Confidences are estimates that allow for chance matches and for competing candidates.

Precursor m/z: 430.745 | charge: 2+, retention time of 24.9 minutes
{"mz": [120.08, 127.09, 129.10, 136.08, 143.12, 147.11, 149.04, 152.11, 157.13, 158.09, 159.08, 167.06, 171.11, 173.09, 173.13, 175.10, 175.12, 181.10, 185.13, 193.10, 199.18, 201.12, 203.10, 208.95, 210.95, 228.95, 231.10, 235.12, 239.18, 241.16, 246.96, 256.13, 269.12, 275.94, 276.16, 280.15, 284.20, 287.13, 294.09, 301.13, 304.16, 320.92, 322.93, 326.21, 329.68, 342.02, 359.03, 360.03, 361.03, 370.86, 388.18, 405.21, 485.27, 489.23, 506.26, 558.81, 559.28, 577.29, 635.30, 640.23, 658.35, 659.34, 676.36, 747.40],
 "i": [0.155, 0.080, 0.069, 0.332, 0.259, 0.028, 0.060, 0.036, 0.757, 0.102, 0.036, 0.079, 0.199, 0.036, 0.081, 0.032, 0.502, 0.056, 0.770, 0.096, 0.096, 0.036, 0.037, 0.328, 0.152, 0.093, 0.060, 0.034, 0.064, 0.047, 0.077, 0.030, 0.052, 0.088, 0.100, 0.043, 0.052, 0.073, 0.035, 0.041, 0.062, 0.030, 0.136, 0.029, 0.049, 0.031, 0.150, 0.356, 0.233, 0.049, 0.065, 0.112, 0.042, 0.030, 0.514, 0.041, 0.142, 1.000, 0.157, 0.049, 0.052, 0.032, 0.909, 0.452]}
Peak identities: {"175.12": "y1", "304.16": "y2", "405.21": "y3", "506.26": "y4", "577.29": "y5", "676.36": "y6", "747.40": "y7", "185.13": "b2", "284.20": "b3", "158.09": "y1-NH3", "287.13": "y2-NH3", "388.18": "y3-NH3", "489.23": "y4-NH3", "559.28": "y5-H2O", "280.15": "y5-H2O 2+", "658.35": "y6-H2O", "659.34": "y6-NH3", "329.68": "y6-H2O 2+", "157.13": "a2", "143.12": "internal-AV-CO", "171.11": "internal-AV", "173.09": "internal-AT", "203.10": "internal-TT", "231.10": "internal-TE"}
What it could be:
1. LAVATTER (99%)
Modifications: none | Matched intensity: 63% | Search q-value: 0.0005 | Source protein: CYRIA/CYRIB Rac1 binding domain-containing protein (PTSG_00038, F2TVC6) | Organism: Salpingoeca rosetta | Precursor neutral mass: 859.475 Da

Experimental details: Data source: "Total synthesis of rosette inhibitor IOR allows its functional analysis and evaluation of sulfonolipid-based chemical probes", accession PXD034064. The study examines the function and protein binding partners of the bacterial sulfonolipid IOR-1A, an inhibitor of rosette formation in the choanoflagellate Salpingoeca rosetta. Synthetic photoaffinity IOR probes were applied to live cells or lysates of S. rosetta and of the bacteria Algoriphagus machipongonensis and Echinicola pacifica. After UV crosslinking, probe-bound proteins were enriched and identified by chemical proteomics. Digested with trypsin.